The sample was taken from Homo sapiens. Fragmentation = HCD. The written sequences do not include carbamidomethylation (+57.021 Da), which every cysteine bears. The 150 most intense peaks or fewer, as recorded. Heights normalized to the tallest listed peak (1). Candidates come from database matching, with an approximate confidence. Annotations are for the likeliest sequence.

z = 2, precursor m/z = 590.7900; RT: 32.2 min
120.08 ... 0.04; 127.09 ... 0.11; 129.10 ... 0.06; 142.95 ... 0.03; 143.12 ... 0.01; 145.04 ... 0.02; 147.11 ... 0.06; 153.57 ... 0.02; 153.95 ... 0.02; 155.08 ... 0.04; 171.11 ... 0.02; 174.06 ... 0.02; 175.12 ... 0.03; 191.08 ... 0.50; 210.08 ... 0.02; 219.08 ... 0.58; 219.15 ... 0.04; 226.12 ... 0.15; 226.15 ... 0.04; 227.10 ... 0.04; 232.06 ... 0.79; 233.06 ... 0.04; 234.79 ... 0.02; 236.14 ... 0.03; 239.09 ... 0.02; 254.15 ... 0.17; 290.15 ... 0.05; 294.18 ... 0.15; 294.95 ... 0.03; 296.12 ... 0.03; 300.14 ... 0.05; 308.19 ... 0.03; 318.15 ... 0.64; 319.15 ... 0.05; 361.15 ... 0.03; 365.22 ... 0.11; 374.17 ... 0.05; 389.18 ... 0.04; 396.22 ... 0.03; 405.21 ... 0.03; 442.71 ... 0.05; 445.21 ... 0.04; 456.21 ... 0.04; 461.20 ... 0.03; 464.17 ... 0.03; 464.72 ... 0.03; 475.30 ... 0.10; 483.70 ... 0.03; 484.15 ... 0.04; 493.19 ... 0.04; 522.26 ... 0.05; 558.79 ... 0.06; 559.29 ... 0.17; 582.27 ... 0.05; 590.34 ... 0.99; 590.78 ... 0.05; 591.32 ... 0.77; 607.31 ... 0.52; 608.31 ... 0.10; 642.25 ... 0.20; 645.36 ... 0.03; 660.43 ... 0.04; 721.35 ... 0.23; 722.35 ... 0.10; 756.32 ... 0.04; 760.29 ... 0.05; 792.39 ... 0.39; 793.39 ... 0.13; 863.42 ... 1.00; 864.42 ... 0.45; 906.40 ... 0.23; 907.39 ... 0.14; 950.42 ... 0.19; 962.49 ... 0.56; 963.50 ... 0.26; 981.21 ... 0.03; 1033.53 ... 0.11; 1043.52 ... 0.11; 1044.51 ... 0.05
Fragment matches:
120.08,Imm-F
129.10,y1-H2O+
143.12,internal AV-CO
147.11,y1+
155.08,b2-CH4SO+
171.11,internal AV
191.08,a2+
219.08,b2+
254.15,b3-CH4SO+
290.15,a3+
294.18,y2+
300.14,b3-H2O+
318.15,b3+
319.15,b3+ 13C
389.18,b4+
405.21,y3-H2O+
461.20,internal PSEF
558.79,p-CH4SO++
582.27,p-NH3++
590.78,p++
607.31,y5+
608.31,y5+ 13C
721.35,y6+
722.35,y6+ 13C
792.39,y7+
793.39,y7+ 13C
863.42,y8+
864.42,y8+ 13C
962.49,y9+
963.50,y9+ 13C
1033.53,y10+
Match: M(ox)AVAANPSEFK (90%)
PTMs: oxidation on M1
Chemical formula: C51H81N13O17S
Calculated monoisotopic mass: 1179.5594 Da
Mass error: +5.1 ppm
Intensity explained: 56%
Cleavages seen: 8 of 10
Protein match: DEP domain-containing protein 7 (DEPDC7, Q96QD5)
Protein's organism: Homo sapiens
Observed mass: 1179.565 Da